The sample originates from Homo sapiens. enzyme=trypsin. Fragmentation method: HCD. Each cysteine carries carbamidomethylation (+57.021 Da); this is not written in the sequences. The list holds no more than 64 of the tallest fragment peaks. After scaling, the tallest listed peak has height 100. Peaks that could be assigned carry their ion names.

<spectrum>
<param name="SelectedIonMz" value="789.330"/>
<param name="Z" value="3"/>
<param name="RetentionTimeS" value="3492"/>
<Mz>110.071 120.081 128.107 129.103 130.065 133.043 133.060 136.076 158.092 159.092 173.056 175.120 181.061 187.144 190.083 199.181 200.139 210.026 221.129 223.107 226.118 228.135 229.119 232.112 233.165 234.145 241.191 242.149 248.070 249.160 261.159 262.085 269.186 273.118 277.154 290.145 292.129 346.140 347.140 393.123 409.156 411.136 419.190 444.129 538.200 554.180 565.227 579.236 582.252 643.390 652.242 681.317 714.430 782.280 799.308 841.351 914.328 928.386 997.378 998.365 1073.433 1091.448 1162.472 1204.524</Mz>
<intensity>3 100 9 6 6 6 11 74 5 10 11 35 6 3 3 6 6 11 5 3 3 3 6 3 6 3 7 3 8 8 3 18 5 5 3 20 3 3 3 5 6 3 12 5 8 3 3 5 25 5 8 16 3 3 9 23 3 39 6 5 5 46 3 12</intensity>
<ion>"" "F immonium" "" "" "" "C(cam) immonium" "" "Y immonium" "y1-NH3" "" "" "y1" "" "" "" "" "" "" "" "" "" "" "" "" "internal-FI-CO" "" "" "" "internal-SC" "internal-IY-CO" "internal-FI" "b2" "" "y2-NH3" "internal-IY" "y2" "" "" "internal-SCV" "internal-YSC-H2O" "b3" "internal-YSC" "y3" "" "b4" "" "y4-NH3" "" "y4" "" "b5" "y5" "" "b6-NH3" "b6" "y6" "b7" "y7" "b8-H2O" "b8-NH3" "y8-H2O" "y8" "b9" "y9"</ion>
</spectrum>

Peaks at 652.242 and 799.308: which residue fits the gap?
Gap 147.066: phenylalanine (F), residue mass 147.068.

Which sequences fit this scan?
1. NM[Oxidation]FENFDTFIYSCVYEDR | 99%